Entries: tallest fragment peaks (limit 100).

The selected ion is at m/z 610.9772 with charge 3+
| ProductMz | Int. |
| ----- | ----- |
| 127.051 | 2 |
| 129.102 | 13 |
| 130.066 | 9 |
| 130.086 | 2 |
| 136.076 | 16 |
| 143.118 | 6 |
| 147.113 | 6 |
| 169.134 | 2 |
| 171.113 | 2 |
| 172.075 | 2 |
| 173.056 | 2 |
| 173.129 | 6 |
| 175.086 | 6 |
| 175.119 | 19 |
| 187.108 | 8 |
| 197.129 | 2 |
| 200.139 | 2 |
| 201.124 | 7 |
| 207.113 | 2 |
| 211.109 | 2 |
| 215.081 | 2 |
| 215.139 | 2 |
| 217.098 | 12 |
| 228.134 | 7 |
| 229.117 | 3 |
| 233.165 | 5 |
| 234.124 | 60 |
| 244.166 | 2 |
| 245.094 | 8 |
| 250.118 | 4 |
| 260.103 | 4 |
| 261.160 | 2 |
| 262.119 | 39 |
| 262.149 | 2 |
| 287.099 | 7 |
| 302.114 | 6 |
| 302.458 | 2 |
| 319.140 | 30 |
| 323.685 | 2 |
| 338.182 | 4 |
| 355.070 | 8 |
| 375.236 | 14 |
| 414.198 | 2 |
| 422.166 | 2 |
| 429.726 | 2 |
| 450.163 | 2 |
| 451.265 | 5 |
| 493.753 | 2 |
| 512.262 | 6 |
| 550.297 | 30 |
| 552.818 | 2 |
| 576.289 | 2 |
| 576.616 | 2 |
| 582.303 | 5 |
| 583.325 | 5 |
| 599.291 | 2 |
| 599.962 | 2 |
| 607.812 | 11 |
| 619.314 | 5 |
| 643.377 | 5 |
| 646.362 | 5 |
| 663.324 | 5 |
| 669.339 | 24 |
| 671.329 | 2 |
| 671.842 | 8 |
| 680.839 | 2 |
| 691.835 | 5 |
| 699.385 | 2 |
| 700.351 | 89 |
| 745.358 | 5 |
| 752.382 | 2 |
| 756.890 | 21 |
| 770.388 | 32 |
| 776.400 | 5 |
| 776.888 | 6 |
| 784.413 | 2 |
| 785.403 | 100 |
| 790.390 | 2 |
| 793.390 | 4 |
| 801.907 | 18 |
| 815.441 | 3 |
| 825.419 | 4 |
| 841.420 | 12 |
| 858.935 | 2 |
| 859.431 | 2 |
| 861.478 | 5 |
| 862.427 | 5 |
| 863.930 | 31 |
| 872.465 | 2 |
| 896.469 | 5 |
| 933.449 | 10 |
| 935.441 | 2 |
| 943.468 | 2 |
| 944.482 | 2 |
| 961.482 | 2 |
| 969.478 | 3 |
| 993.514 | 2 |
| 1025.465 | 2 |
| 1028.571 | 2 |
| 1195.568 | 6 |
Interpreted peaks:
785.403,y14^2
700.351,y12^2
234.124,a2
262.119,b2
550.297,y9^2
319.140,b3
756.890,y13^2
175.119,y1
375.236,y3
841.420,y7-17
607.812,y10^2
245.094,b2-17
671.842,y11^2
228.134,int. GIG
201.124,int. LS
302.114,b3-17
143.118,int. GI-28
173.129,int. LS-28
691.835,y12-17^2
646.362,y5
663.324,y11-17^2
776.400,y14-18^2
229.117,int. DI
969.478,y8-17
323.685,y5^2
429.726,y7^2
859.431,y15^2 13C
599.291,b6-18
858.935,y15^2
493.753,y8^2
414.198,int. IGQD
671.329,b12^2
262.149,y2
171.113,int. GI
Peptide: NFGIGQDIQPDRDLSR, 0.99
Formula: C77H123N25O27; Monoisotopic mass: 1829.9020 Da; Mass error: +4.2 ppm; Cleavages seen: 14 of 15; Protein: 60S ribosomal protein L7a (A0A7M6UVP5); Organism: Nasonia vitripennis; Measured neutral mass: 1829.910 Da

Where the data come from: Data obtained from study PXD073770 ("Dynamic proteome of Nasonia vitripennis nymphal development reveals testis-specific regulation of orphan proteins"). The sample was sourced from Nasonia vitripennis. The protease used was trypsin. The instrument in this experiment was Q Exactive HF.